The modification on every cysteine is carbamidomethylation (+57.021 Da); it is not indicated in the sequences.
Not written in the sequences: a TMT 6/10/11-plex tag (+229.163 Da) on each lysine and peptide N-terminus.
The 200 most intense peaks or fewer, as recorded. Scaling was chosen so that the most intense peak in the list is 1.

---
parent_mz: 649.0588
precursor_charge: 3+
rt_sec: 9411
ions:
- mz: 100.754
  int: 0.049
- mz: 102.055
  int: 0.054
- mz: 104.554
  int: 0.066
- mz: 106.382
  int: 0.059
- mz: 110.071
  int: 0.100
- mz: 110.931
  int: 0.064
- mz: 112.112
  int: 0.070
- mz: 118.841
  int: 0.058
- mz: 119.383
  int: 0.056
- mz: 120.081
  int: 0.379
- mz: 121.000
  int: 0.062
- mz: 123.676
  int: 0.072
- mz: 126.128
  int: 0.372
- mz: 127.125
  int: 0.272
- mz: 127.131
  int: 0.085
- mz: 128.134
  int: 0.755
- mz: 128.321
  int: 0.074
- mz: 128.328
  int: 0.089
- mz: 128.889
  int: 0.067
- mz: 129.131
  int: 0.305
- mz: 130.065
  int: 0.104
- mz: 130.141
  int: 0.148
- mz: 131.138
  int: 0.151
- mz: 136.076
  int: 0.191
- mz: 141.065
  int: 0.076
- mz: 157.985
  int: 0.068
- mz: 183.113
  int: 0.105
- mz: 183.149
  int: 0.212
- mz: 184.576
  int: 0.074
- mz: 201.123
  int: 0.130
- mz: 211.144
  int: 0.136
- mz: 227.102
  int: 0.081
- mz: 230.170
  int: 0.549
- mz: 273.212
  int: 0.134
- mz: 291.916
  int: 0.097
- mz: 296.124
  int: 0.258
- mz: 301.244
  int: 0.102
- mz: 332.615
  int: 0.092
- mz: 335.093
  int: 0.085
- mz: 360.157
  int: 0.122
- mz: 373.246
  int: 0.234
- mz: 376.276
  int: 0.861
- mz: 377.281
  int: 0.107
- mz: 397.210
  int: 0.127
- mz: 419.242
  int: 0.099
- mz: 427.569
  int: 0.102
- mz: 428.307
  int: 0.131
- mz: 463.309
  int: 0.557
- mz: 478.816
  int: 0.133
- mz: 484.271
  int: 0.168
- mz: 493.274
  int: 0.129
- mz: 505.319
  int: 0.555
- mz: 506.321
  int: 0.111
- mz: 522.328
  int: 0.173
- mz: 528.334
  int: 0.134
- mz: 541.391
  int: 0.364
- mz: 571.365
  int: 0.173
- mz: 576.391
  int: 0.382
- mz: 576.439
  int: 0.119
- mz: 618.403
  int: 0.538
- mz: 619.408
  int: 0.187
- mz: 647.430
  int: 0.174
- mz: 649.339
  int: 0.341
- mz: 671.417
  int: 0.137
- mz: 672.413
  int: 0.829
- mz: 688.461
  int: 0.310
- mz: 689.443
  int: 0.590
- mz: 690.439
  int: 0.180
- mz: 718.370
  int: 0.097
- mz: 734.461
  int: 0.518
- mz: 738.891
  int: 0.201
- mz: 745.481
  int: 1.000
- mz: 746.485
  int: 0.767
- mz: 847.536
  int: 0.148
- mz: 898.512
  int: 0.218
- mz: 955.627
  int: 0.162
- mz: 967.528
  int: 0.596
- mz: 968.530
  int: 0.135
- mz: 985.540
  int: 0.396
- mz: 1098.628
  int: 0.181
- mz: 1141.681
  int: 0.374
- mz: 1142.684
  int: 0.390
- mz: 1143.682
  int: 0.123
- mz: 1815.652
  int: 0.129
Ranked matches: {"VEITPESILSALSK": "firm, 99%"}
Modifications: only the fixed ones
Molecular formula: C82[13C]8H155N17[15N]2O27
Monoisotopic mass: 1944.1549 Da
Precursor error: -0.2 ppm
Explained intensity: 41%
Bonds covered: 10 of 13
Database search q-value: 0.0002
Source protein: CID domain-containing protein (RPRD2, A0ABI7ZPU2)
Location: 515-528
Species: Felis catus
Observed mass: 1944.155 Da
Residues whose order the peaks leave open: V1-I3, P5-E6
Fragment annotation: 376.276 = y1 | 463.309 = y2 | 576.391 = y3 | 647.430 = y4 | 734.461 = y5 | 571.365 = b3 | 672.413 = b4 | 898.512 = b6 | 985.540 = b7 | 1098.628 = b8 | 967.528 = b7-H2O | 301.244 = a1 | 102.055 = immonium E | 230.170 = intact tag | 126.128 = tag reporter | 127.125 = tag reporter | 127.131 = tag reporter | 128.134 = tag reporter | 129.131 = tag reporter | 130.141 = tag reporter | 131.138 = tag reporter | 377.281 = y1 iso1 | 968.530 = b7-H2O iso1

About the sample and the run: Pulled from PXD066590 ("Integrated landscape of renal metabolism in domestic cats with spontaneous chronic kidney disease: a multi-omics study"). Taxonomy: Felis catus. Experimental condition: material: kidney medulla. The digestion used trypsin. Acquisition was done on Orbitrap Fusion Lumos.